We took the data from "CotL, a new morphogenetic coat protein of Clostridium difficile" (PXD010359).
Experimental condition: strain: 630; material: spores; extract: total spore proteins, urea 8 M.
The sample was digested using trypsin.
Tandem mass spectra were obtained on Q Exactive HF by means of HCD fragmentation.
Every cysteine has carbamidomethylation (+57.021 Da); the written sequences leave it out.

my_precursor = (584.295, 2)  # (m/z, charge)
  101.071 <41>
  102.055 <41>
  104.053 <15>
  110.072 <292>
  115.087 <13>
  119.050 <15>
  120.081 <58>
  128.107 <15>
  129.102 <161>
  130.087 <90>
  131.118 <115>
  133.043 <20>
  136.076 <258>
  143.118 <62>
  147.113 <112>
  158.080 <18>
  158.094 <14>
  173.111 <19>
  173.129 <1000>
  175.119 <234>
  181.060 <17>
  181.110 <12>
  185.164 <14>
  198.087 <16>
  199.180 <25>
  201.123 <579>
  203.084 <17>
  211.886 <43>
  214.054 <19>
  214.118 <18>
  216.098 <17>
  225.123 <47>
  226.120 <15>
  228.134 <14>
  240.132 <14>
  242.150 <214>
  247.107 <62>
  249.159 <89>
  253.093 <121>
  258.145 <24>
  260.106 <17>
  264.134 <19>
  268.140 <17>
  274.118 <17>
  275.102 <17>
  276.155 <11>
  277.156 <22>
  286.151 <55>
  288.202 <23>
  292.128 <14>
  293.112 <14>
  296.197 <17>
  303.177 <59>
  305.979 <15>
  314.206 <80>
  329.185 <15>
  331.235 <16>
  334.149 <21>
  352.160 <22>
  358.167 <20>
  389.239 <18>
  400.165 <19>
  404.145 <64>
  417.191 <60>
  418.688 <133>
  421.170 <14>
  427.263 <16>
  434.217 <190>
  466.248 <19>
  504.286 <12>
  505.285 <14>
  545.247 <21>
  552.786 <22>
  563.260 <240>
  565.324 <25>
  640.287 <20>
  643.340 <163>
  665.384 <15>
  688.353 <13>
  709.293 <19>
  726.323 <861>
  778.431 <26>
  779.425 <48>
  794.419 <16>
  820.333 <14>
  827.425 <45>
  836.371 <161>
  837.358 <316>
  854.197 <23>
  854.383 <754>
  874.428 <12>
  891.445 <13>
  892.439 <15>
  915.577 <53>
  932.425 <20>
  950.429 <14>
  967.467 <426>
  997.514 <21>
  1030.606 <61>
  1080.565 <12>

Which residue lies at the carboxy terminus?
Arginine (R)

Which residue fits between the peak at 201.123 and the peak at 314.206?
Here the gap is 113.083, a match for leucine or isoleucine (L/I) with its residue mass of 113.084.

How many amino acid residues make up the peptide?
It contains 9 residues.

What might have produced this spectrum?
1) SLIQYEMQR, probability 0.99

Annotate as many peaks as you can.
101.071 immonium Q, 102.055 immonium E, 104.053 immonium M, 136.076 immonium Y, 158.094 y1-NH3, 173.129 a2, 175.119 y1, 201.123 b2, 242.150 internal IQ, 260.106 internal MQ, 264.134 internal QY-CO, 275.102 internal YE-H2O, 286.151 y2-NH3, 292.128 internal QY, 293.112 internal YE, 296.197 b3-H2O, 303.177 y2, 314.206 b3, 417.191 y3-NH3, 418.688 y6-H2O(2+), 421.170 internal QYE, 434.217 y3, 545.247 y4-H2O, 563.260 y4, 709.293 y5-NH3, 726.323 y5, 836.371 y6-H2O, 837.358 y6-NH3, 854.383 y6, 967.467 y7